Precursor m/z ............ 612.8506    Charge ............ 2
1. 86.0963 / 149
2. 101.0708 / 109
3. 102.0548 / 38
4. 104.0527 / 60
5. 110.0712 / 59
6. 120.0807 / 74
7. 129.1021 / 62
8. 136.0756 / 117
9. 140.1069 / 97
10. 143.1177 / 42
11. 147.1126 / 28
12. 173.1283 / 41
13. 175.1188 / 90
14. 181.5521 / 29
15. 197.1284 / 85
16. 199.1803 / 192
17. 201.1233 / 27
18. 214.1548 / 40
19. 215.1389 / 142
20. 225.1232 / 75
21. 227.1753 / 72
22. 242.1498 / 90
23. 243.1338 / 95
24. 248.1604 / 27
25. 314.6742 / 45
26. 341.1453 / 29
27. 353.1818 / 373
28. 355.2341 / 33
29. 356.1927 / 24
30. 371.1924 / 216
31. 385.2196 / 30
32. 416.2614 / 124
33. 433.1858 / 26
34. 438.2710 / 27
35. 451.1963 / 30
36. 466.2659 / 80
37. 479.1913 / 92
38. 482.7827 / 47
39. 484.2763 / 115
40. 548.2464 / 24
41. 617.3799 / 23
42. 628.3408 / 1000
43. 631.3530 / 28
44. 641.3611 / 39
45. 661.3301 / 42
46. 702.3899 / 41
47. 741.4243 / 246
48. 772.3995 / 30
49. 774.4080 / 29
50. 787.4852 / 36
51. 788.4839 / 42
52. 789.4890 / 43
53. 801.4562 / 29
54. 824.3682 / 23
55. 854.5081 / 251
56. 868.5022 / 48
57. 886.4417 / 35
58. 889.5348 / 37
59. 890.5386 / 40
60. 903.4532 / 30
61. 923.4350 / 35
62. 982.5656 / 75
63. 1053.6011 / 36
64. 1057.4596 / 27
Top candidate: ELQLIPDQLR [confident]
Precursor error: -0.6 ppm
Matched intensity: 69%
Bonds covered: 6 of 9
Source protein: Nuclear pore complex protein Nup88 (NUP88, Q99567)
Position in protein: 664-673
Stretches of unproven order: E1-L2, P6-D7, Q8-L9
Ions assigned: {"y5+": 628.34, "b3-H2O+": 353.18, "y7+": 854.51, "y6+": 741.42, "b3+": 371.19, "int LI-CO": 199.18, "L/I immonium": 86.10, "a2+": 215.14, "y3+": 416.26, "b4+": 484.28, "Q immonium": 101.07, "b2+": 243.13, "int LQ": 242.15, "y1+": 175.12, "b4-H2O+": 466.27, "y8+": 982.57, "b2-H2O+": 225.12, "int LI": 227.18, "y8-H2O++": 482.78, "y5++": 314.67, "int LQ-CO": 214.15, "a1+": 102.05, "int LQL": 355.23, "int PDQ": 341.15}

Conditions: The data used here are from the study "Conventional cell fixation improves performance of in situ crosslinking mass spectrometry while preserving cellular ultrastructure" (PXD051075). Species in the dataset: Escherichia coli and Homo sapiens. The study tests whether pre-fixing cells with 4% formaldehyde, optionally followed by Triton X-100 permeabilization, preserves cell structure and improves in situ protein labeling and crosslinking for crosslinking mass spectrometry. These runs are monovalent NHS-ester labeling experiments in A549 lung carcinoma cells, comparing live cells with formaldehyde-fixed and fixed plus permeabilized cells, to measure the percent of the proteome labeled. Experimental condition: strain: A549; material: cells; treatment: 4% formaldehyde fixation; dose: 1 mM labeling reagent; time: 30 min labeling; medium: Ham's F-12K with 10% FBS. The proteins had been digested by trypsin. MS2 spectra: HCD, acquired on Orbitrap Eclipse.